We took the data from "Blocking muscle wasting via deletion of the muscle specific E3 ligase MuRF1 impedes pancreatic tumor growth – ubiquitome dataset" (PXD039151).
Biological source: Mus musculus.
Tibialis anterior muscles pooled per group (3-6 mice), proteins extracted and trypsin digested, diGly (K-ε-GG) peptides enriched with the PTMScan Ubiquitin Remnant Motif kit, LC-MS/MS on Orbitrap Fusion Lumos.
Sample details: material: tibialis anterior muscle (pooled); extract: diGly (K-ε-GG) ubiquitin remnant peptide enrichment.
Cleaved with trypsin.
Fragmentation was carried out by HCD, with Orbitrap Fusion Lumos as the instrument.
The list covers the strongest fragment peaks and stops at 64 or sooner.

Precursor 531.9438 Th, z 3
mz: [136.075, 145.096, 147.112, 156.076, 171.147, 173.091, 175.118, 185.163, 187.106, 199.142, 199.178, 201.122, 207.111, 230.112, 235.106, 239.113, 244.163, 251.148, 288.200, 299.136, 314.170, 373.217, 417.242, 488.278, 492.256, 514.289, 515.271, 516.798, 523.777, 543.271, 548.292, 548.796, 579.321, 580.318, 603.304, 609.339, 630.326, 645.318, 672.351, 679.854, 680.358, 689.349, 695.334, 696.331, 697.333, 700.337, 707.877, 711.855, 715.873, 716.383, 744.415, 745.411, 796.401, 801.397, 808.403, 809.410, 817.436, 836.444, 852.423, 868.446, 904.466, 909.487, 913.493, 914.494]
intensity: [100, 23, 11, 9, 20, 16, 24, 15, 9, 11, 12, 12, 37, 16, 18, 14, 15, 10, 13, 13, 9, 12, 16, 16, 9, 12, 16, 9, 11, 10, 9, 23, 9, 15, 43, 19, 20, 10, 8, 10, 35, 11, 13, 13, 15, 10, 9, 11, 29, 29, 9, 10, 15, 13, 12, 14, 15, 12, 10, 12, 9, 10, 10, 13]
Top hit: YAAELHLVHW[Oxidation]NPK 60%; or YAAELHLVH[Oxidation]WNPK 10%
Localization is not certain.
Measured neutral mass: 1592.810 Da
Peaks accounted for, assuming the first: 136.075: immonium Y, 207.111: a2, 680.358: y11^2, 715.873: y12^2, 235.106: b2, 580.318: y9^2, 697.333: y5, 244.163: y2, 796.401: y6, 523.777: y8^2, 147.112: y1, 909.487: y7, 314.170: AEL internal